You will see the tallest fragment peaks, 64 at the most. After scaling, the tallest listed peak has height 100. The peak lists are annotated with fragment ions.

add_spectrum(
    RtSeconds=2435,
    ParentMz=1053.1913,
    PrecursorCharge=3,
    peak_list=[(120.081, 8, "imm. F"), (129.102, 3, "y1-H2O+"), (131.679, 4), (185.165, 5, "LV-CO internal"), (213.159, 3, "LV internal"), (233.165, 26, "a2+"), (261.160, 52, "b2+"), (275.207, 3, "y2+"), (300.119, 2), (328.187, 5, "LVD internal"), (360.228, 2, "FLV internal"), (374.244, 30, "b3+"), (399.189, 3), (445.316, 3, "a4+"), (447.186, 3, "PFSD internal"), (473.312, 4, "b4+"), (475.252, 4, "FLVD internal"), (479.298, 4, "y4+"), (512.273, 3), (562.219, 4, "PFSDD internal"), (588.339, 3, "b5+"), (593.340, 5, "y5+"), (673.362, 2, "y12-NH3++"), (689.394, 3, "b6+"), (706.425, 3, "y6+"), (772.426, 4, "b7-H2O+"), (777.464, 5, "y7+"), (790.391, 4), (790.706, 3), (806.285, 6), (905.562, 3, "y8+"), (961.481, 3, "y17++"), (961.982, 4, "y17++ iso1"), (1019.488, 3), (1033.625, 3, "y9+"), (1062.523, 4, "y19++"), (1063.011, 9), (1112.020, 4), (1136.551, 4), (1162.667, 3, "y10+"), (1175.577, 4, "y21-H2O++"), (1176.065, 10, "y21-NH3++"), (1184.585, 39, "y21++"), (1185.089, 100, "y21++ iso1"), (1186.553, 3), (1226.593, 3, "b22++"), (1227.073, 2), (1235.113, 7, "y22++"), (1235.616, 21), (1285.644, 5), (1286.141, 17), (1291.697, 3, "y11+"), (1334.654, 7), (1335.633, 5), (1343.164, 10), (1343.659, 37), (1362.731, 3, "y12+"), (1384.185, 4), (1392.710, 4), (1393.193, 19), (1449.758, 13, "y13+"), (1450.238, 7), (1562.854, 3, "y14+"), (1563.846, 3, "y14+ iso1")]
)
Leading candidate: IFLVDTTPFSDDEDLSAEEQKALNGFKK [confident]
Mods: none
Molecular formula: C141H217N33O49
Calculated mass: 3156.5503 Da
Precursor error: +0.6 ppm
Bonds covered: 20 of 27
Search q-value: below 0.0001
Source protein: Peptide deformylase (def, F0RFG8)
Protein positions: 57-84
Organism: Cellulophaga lytica

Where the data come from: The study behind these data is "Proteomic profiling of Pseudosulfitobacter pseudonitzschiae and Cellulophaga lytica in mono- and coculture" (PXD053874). Species listed for the study: Cellulophaga lytica and Pseudosulfitobacter pseudonitzschiae. The sample: material: cells from agar colonies; medium: RMAR agar (1.2% agar). Proteins were subjected to digestion with trypsin. Instrument: Orbitrap Exploris 480; fragmentation: HCD.